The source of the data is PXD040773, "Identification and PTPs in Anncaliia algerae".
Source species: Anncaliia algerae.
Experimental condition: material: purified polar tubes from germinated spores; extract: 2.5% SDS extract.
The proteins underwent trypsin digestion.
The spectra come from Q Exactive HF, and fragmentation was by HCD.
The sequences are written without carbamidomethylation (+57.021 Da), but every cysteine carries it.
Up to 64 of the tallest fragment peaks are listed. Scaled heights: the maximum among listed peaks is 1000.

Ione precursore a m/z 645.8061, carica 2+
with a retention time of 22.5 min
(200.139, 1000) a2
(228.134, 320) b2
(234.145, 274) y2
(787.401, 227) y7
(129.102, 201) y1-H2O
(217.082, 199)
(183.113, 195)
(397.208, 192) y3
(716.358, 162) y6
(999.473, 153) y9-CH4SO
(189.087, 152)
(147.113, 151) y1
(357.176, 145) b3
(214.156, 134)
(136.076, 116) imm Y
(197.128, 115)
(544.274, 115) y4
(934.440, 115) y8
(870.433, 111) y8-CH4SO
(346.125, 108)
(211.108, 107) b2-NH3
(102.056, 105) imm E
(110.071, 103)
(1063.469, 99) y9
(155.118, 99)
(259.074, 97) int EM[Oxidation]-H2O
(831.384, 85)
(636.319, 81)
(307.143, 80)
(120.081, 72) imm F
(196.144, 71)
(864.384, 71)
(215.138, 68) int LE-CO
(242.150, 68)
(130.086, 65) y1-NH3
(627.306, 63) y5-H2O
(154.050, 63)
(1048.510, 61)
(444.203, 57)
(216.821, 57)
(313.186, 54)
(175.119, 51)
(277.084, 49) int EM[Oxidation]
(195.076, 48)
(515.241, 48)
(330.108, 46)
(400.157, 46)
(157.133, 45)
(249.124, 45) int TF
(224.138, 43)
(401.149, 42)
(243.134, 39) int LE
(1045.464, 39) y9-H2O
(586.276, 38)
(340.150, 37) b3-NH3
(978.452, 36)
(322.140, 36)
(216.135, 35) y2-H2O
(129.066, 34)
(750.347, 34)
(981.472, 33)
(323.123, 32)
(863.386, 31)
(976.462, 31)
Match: NLEM[Oxidation]AATFYSK
Confidence: secure
Precursor mass error: +1.1 ppm | Intensity explained: 62% | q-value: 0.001 | Protein match: phosphopyruvate hydratase (H312_01500, A0A059F2B4) | Position in protein: 177-187 | Measured neutral mass: 1289.598 Da